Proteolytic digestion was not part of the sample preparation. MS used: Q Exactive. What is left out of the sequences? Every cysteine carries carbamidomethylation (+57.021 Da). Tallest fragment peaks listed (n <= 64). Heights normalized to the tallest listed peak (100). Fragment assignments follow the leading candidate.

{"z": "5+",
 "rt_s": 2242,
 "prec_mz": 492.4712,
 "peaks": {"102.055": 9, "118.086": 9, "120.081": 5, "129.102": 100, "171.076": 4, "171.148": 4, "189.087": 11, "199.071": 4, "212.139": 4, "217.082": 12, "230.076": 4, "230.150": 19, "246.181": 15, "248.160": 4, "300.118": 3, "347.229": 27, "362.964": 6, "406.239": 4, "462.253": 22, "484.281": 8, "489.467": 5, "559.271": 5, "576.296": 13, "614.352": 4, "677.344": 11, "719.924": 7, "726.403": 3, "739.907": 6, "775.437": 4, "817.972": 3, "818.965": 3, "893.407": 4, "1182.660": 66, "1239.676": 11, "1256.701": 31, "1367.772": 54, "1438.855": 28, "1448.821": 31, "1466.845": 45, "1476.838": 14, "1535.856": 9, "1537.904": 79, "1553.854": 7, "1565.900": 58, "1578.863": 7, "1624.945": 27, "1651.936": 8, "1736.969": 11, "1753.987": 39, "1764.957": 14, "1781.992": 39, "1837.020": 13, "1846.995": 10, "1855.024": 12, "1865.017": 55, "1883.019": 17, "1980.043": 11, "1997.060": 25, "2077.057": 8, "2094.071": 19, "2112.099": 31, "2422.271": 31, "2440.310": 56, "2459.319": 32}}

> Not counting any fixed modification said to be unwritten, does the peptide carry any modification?
Yes, cyclisation to pyroglutamate on the N-terminus.

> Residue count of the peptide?
Peptide length = 22 residues.

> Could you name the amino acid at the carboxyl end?
Valine (V)

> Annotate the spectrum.
a14+ (1537.904) | b10+ (1182.660) | b14+ (1565.900) | b17-H2O+ (1865.017) | b12+ (1367.772) | b13+ (1466.845) | b16+ (1781.992) | a16+ (1753.987) | b13-H2O+ (1448.821) | b19+ (2112.099) | y3+ (347.229) | b18+ (1997.060) | y4+ (462.253) | b19-H2O+ (2094.071) | internal KT (230.150) | b17+ (1883.019) | y2+ (246.181) | b16-NH3+ (1764.957) | y5+ (576.296) | a17+ (1855.024) | internal SE (217.082) | b11+ (1239.676) | internal SE-CO (189.087) | y6+ (677.344) | b18-NH3+ (1980.043) | imm. E (102.055) | y1+ (118.086) | y5-NH3+ (559.271) | y8+ (893.407) | a2+ (212.139) | internal SE-H2O (199.071) | internal ND (230.076) | b15-H2O++ (817.972)

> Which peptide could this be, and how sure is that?
1. [Gln->pyro-Glu]-QKTTTRRIVDGKVVSETNDTKV	0.99

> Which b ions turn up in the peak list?
b10, b11, b12, b13, b14, b16, b17, b18 and b19.